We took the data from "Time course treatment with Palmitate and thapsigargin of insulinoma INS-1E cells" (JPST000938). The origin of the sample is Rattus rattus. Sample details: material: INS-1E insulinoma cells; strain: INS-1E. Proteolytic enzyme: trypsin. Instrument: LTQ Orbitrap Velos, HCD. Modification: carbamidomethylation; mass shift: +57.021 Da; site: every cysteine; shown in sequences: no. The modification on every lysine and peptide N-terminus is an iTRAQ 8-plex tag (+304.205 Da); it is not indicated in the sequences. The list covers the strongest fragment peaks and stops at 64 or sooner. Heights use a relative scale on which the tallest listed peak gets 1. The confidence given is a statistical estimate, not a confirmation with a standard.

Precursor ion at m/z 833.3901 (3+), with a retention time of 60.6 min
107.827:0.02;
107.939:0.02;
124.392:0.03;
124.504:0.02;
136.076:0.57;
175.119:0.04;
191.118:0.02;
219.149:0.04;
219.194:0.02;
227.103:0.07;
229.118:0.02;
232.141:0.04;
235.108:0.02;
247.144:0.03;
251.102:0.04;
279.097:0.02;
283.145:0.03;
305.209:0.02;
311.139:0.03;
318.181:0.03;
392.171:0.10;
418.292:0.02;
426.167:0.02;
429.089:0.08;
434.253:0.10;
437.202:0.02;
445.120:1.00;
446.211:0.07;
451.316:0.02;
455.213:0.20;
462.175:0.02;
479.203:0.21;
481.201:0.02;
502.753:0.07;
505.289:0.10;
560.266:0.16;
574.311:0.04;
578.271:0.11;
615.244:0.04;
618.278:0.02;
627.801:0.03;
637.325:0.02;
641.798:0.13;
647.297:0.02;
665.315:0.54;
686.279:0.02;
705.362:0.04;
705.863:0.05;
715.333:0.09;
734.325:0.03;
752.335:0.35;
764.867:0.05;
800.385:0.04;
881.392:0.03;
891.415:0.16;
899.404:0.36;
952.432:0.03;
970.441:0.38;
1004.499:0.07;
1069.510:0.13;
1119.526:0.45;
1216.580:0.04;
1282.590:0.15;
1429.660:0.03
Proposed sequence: EACPELDYFVAFSSVSCGR - 99%
Modifications: only the fixed ones | Elemental formula: C102[13C]7H164N27[15N]O35S2 | Precursor mass error: -3.0 ppm | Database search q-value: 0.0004 | Source protein: Fatty acid synthase (Fasn, P12785) | Location: 2002-2020 | Neutral mass: 2497.148 Da
Annotated peaks: 175.119: y1, 232.141: y2, 392.171: y3, 479.203: y4, 578.271: y5, 752.335: y7, 899.404: y8, 970.441: y9, 1069.510: y10, 1216.580: y11, 434.253: b1, 505.289: b2, 891.415: b5, 1004.499: b6, 1119.526: b7, 1282.590: b8, 1429.660: b9, 462.175: y4-NH3, 560.266: y5-H2O, 734.325: y7-H2O, 881.392: y8-H2O, 952.432: y9-H2O, 637.325: a3, 219.149: int FV-CO, 227.103: int PE, 229.118: int LD, 235.108: int FS, 247.144: int FV, 251.102: int DY-CO, 279.097: int DY, 283.145: int YF-CO, 311.139: int YF, 318.181: int FVA, 426.167: int DYF, 455.213: int PELD, 618.278: int PELDY, 136.076: Y immonium, 305.209: intact tag